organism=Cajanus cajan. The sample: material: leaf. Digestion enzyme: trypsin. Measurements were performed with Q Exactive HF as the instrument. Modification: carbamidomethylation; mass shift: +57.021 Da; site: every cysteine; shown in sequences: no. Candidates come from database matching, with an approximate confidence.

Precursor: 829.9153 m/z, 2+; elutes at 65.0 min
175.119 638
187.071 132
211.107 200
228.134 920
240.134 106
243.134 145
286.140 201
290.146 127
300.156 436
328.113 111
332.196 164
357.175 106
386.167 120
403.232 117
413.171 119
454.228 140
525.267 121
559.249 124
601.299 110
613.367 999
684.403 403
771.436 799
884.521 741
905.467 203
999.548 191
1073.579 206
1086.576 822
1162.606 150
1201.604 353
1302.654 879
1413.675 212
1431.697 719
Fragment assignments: 175.119: y1 +R, 290.146: y2 +D, 403.232: y3 +I, 613.367: y5 +PL, 684.403: y6 +A, 771.436: y7 +S, 884.521: y8 +L, 999.548: y9 +D, 1086.576: y10 +S, 1201.604: y11 +D, 1302.654: y12 +T, 1431.697: y13 +E, 228.134: b2 +VQ, 357.175: b3 +E, 1413.675: y13-H2O, 211.107: b2-NH3
Possible sequences:
  VQETDSDLSAPLIDR	firm
Formula: C69H115N19O28
Calculated mass: 1657.8159 Da
Precursor error: +0.1 ppm
Protein: Presenilin (KK1_002943, A0A151SPL1)
Residues whose order the peaks leave open: V1-Q2, P11-L12